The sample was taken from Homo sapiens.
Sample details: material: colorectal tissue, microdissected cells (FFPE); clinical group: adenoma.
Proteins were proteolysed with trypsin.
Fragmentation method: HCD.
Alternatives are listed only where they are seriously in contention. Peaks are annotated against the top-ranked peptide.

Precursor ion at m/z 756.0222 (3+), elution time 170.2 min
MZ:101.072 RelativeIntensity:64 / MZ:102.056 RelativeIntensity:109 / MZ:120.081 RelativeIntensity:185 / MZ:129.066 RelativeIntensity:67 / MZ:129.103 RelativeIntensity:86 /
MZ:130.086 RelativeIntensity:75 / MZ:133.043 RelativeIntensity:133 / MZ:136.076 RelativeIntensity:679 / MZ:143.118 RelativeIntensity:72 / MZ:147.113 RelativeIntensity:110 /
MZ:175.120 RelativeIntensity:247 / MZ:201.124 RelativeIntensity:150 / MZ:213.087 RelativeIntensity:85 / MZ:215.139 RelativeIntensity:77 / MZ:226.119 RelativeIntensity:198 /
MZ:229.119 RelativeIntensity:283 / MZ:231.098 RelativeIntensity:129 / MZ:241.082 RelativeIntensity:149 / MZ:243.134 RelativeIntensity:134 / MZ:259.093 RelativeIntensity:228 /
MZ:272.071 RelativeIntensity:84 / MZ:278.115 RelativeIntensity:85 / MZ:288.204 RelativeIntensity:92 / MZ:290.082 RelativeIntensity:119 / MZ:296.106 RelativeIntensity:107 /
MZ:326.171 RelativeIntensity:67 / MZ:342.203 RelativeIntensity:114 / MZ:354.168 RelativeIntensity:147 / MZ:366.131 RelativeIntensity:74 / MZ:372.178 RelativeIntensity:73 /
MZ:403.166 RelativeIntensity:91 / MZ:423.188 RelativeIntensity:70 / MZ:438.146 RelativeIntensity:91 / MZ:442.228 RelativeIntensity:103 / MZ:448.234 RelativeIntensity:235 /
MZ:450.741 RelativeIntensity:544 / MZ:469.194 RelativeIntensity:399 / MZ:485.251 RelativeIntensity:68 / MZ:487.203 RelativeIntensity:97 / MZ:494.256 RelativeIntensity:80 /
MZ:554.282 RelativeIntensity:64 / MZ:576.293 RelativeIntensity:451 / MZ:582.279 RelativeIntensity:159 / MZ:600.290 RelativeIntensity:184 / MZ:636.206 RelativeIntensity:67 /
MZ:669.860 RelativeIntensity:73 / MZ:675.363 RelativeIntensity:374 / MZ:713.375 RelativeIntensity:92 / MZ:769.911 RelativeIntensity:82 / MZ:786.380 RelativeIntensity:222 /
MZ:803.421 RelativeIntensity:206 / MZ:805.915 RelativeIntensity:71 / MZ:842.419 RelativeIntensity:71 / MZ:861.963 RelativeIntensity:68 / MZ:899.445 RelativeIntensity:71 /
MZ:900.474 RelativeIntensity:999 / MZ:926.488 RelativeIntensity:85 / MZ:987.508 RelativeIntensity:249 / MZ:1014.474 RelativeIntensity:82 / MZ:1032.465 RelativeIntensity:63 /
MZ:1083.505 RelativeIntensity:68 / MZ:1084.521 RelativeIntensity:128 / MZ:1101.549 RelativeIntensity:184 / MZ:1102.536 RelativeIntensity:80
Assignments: {"175.120": "y(1) +R", "288.204": "y(2) +L", "448.234": "y(3) +C[+57.0215]", "576.293": "y(4) +Q", "675.363": "y(5) +V", "803.421": "y(6) +Q", "900.474": "y(7) +P", "450.741": "y(7)^2+", "987.508": "y(8) +S", "494.256": "y(8)^2+", "1101.549": "y(9) +N", "259.093": "b(2) +EE", "372.178": "b(3) +L", "487.203": "b(4) +D", "600.290": "b(5) +L", "713.375": "b(6) +L", "842.419": "b(7) +E", "442.228": "y(7)-NH3^2+", "485.251": "y(8)-H2O^2+", "1084.521": "y(9)-NH3", "241.082": "b(2)-H2O", "354.168": "b(3)-H2O", "469.194": "b(4)-H2O", "582.279": "b(5)-H2O", "102.056": "a(1)", "231.098": "a(2)", "201.124": "int(LD-CO)", "215.139": "int(EL-CO)", "226.119": "int(PQ)", "229.119": "int(LD)", "243.134": "int(EL)", "272.071": "int(EC[+57.0215]-H2O)", "278.115": "int(YN)", "290.082": "int(EC[+57.0215])", "342.203": "int(LDL)", "403.166": "int(LEC[+57.0215])", "438.146": "int(C[+57.0215]YN)", "101.072": "Q immonium", "133.043": "C(cam) immonium", "136.076": "Y immonium"}
Best candidate: EELDLLEC[+57.0215]YNSPQVQC[+57.0215]LR
Confidence in the match: 0.99
PTMs: carbamidomethylation on C8 and carbamidomethylation on C16
Monoisotopic mass: 2265.0406 Da
Cleavages seen: 15 of 17
From protein: Rho guanine nucleotide exchange factor 5 (ARHGEF5, Q12774)
Taxon: Homo sapiens
Stretches of unproven order: C8-Y9